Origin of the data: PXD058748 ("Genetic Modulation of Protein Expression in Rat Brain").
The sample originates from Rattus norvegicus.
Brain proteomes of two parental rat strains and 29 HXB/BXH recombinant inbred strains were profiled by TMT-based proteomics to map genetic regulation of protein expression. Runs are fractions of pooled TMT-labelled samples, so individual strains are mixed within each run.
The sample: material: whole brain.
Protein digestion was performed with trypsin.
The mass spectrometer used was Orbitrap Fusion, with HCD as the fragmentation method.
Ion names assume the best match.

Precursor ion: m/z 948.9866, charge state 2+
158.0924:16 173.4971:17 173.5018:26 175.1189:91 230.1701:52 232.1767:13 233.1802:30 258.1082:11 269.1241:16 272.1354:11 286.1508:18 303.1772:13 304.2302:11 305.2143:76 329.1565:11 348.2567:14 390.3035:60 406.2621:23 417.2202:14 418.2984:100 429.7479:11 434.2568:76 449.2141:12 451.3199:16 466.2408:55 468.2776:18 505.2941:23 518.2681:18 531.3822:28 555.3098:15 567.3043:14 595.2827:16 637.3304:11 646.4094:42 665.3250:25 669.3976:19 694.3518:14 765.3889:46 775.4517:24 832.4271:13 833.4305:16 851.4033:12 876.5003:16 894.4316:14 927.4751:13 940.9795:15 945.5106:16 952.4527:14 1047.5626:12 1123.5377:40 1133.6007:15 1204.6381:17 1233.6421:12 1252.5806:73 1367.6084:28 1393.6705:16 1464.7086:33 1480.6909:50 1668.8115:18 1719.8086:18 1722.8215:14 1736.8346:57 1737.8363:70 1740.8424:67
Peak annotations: y1 175.1189 | y4 417.2202 | y5 518.2681 | y8 832.4271 | y9 945.5106 | b1 434.2568 | b2 505.2941 | b3 665.3250 | b4 851.4033 | b5 952.4527 | y1-NH3 158.0924 | y2-NH3 272.1354 | y3-NH3 329.1565 | a1 406.2621 | a3 637.3304 | cleaved tag 305.2143
First choice: [TMTpro]-EAC[Carbamidomethyl]WTISNITAGNR
Estimated confidence: strong
Not ruled out: none close
Modified residues: a TMTpro tag on the N-terminus and carbamidomethylation on C3; Chemical formula: C74[13C]7H130N22[15N]2O26S; Explained intensity: 25%; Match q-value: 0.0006; Order not shown by the fragments: S7-I9, A11-N13
Looks chimeric with: [TMTpro]-ILDETQEAVEYQR [z=2] - y2 303.1772 | y3 466.2408 | b2 531.3822 | y4 595.2827 | b3 646.4094 | y5 694.3518 | y6 765.3889 | b4 775.4517 | b5 876.5003 | y7 894.4316 | y9 1123.5377 | b7 1133.6007 | b8 1204.6381 | y10 1252.5806 | y11 1367.6084 | y12 1480.6909